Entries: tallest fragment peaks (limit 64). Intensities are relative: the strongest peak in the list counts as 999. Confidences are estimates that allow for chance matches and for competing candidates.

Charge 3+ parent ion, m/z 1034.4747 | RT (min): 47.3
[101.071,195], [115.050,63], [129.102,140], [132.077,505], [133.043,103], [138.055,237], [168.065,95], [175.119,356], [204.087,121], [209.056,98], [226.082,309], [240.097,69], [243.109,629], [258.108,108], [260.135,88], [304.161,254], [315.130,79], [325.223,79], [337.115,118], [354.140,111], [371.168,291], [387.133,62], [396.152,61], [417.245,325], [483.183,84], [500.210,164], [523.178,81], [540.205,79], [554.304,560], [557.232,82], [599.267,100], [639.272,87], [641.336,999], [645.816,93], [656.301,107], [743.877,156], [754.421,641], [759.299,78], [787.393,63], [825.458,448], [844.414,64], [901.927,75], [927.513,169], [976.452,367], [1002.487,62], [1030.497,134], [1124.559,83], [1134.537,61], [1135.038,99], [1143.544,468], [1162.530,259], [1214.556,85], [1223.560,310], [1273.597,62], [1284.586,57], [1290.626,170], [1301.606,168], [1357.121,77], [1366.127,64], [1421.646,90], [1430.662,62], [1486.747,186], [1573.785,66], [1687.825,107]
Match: NQQEGVC(+57.02)PEGSIDNSPVKWC(+47.98)ALSHLER
Estimated probability: 0.90
Modified residues: carbamidomethylation on C7 and trioxidation on C20 | Precursor mass error: +1.4 ppm | Cleavages seen: 21 of 26 | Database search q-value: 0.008 | Protein: Serotransferrin (Tf, Q921I1) | Observed mass: 3100.402 Da | Order not fixed by the main ion series: N1-Q2, P8-E9, G10-I12, P16-V17
Fragment matches:
| m/z | ion |
|---|---|
| 101.07 | Imm-Q |
| 133.04 | Imm-C(cam) |
| 175.12 | y(1) |
| 226.08 | b(2)-NH3 |
| 240.10 | internal-QE-H2O |
| 243.11 | b(2) |
| 258.11 | internal-QE |
| 304.16 | y(2) |
| 315.13 | internal-QEG |
| 325.22 | internal-PVK |
| 354.14 | b(3)-NH3 |
| 371.17 | b(3) |
| 387.13 | internal-C(+57.02)PE |
| 417.25 | y(3) |
| 483.18 | b(4)-NH3 |
| 500.21 | b(4) |
| 540.21 | b(5)-NH3 |
| 554.30 | y(4) |
| 557.23 | b(5) |
| 599.27 | internal-PEGSID |
| 639.27 | b(6)-NH3 |
| 641.34 | y(5) |
| 645.82 | y(10)++ |
| 656.30 | b(6) |
| 743.88 | y(12)++ |
| 754.42 | y(6) |
| 787.39 | y(13)++ |
| 825.46 | y(7) |
| 844.41 | y(14)++ |
| 901.93 | y(15)++ |
| 976.45 | y(8) |
| 1030.50 | y(18)++ |
| 1134.54 | y(20)-H2O++ |
| 1135.04 | y(20)-NH3++ |
| 1143.54 | y(20)++ |
| 1162.53 | y(9) |
| 1214.56 | y(21)-H2O++ |
| 1223.56 | y(21)++ |
| 1273.60 | y(10)-NH3 |
| 1290.63 | y(10) |
| 1301.61 | y(23)++ |
| 1357.12 | y(24)-H2O++ |
| 1366.13 | y(24)++ |
| 1421.65 | y(25)-NH3++ |
| 1486.75 | y(12) |
| 1573.79 | y(13) |
| 1687.83 | y(14) |

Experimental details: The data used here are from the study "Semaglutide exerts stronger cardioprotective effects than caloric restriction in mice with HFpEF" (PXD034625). Taxon: Mus musculus. Experimental condition: material: blood plasma. Peptides were generated by digestion with trypsin. Fragmentation = HCD.